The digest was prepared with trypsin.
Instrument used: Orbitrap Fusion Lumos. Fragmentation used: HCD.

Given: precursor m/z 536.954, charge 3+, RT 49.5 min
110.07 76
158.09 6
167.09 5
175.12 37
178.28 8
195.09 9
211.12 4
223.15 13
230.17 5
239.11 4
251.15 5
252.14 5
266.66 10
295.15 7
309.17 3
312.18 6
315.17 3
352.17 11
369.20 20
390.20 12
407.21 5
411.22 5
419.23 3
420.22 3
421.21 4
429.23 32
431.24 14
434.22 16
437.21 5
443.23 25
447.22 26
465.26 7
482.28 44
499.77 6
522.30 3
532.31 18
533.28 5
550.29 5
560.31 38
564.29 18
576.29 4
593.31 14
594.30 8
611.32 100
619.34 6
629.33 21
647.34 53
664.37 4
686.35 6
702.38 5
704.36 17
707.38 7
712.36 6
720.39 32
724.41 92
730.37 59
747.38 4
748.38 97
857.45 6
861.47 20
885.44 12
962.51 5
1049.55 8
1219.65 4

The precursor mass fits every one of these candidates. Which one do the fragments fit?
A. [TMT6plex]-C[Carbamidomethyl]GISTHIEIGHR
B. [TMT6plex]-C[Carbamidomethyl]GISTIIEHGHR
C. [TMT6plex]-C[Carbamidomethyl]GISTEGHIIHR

Choice A ([TMT6plex]-C[Carbamidomethyl]GISTHIEIGHR). A count of matched b and y ions gives 20 for A, 13 for B and 12 for C.

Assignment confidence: 99%
Assigned peaks: 175.12 = y1+, 312.18 = y2+, 369.20 = y3+, 482.28 = y4+, 611.32 = y5+, 724.41 = y6+, 861.47 = y7+, 431.24 = y7++, 962.51 = y8+, 1049.55 = y9+, 1219.65 = y11+, 390.20 = b1+, 447.22 = b2+, 560.31 = b3+, 647.34 = b4+, 748.38 = b5+, 885.44 = b6+, 443.23 = b6++, 499.77 = b7++, 564.29 = b8++, 158.09 = y1-NH3+, 295.15 = y2-NH3+, 352.17 = y3-NH3+, 465.26 = y4-NH3+, 593.31 = y5-H2O+, 594.30 = y5-NH3+, 707.38 = y6-NH3+, 629.33 = b4-H2O+, 730.37 = b5-H2O+, 434.22 = b6-H2O++, 419.23 = a2+, 532.31 = a3+, 619.34 = a4+, 720.39 = a5+, 857.45 = a6+, 167.09 = int. GH-CO, 195.09 = int. GH, 211.12 = int. TH-CO, 223.15 = int. HI-CO, 239.11 = int. TH, 251.15 = int. HI, 437.21 = int. EIGH, 110.07 = imm. H, 230.17 = whole tag